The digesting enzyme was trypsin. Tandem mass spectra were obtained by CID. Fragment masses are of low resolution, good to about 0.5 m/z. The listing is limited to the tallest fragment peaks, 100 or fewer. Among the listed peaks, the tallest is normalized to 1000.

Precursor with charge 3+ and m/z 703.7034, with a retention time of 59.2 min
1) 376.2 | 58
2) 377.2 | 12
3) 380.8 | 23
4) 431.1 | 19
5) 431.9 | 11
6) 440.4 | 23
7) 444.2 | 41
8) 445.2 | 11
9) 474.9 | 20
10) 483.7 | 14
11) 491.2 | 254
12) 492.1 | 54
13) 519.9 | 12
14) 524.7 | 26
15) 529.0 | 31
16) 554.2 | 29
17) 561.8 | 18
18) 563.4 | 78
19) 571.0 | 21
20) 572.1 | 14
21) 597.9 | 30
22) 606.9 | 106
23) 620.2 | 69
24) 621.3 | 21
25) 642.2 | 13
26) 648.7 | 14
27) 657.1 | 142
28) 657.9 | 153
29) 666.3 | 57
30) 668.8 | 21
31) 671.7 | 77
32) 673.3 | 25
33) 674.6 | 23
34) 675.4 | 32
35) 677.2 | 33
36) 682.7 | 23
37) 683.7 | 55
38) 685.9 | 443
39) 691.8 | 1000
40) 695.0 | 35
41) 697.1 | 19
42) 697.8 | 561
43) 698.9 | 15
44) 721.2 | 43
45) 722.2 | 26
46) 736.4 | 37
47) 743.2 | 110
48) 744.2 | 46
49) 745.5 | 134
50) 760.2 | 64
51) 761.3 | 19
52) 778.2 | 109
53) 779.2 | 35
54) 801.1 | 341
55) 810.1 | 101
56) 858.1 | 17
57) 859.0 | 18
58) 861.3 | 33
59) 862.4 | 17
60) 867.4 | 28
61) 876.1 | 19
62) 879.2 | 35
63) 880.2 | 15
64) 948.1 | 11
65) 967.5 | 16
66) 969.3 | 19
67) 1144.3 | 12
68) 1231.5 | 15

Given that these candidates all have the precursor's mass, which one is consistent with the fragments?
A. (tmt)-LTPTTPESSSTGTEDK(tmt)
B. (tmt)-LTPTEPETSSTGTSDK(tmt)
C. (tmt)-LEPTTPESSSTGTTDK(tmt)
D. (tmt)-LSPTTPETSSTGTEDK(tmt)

Answer A: (tmt)-LTPTTPESSSTGTEDK(tmt). Looking at matched b and y ions, we get 14 for A, 6 for B, 3 for C and 9 for D.

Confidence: 0.99
Fragment matches:
376.2,y1
491.2,y2
620.2,y3
721.2,y4
778.2,y5
879.2,y6
683.7,y11++
444.2,b2
743.2,b5
666.3,b11++
745.5,b13++
810.1,b14++
867.4,b15++
760.2,y5-H2O
861.3,y6-H2O
606.9,b10-H2O++
657.1,b11-H2O++
685.9,b12-H2O++
736.4,b13-H2O++
801.1,b14-H2O++
697.8,prec-H2O+++
377.2,y1 M+1
445.2,b2 M+1
492.1,y2 M+1
621.3,y3 M+1
722.2,y4 M+1
744.2,b5 M+1
761.3,y5-H2O M+1
779.2,y5 M+1
862.4,y6-H2O M+1
880.2,y6 M+1